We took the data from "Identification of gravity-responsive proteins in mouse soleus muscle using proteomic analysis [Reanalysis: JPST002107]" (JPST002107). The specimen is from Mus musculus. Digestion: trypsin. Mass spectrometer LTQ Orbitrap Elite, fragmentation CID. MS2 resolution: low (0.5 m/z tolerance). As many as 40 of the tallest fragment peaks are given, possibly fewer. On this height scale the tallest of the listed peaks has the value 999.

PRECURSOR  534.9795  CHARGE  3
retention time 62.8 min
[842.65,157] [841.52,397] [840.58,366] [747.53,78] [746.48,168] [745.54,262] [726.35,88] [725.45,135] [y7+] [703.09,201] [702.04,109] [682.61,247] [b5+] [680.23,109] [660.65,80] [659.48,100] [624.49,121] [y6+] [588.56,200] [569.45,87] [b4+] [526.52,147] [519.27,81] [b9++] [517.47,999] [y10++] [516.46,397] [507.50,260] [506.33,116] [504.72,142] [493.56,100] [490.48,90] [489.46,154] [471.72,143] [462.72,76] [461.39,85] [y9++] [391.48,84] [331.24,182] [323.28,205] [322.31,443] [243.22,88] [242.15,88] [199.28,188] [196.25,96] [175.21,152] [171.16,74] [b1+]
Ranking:
  [Carbamidomethyl]-LRLEIPVTGEPPPK (40%)
  LRLE[Carbamidomethyl]IPVTGEPPPK (35%)
Too few site-determining ions to place the modification firmly.